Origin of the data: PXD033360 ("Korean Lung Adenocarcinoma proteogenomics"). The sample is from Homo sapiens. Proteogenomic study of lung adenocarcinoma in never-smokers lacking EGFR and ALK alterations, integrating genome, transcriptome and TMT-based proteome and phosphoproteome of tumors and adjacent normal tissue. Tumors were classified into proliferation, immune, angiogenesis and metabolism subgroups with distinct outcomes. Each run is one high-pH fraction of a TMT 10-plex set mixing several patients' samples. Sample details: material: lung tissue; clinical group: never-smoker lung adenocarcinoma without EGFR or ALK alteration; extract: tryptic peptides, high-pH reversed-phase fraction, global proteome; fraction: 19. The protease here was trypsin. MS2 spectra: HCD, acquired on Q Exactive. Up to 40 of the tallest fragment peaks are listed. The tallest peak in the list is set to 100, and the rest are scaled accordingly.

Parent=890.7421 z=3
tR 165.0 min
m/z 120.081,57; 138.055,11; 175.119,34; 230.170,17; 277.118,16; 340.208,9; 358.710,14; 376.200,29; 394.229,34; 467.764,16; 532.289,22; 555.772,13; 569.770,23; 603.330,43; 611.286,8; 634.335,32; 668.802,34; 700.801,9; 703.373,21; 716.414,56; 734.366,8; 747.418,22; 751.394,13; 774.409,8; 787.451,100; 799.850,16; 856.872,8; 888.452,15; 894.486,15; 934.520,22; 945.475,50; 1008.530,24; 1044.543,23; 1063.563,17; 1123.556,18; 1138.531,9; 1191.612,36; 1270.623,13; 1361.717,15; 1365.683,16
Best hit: (tmt)-RYSDESGNM(ox)DFDNFISC(cam)LVR (fairly confident, 90%)
Formula: C110[13C]4H173N30[15N]O39S2
Theoretical neutral mass: 2669.2053 Da
Intensity explained: 34%
Cleavages seen: 9 of 19
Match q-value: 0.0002
Taxon: Homo sapiens
Precursor neutral mass: 2669.204 Da
Order taken from the database: R1-D4, E5-N8, M9-D10, S16-V19
Peak annotations: 120.081 Imm-F | 175.119 y1 | 230.170 cleaved tag | 376.200 b4^2 | 569.770 b8^2 | 634.335 y5 | 700.801 b10^2 | 734.366 b4-NH3 | 747.418 y6 | 751.394 b4 | 894.486 y7 | 1008.530 y8 | 1123.556 y9 | 1138.531 b8 | 1270.623 y10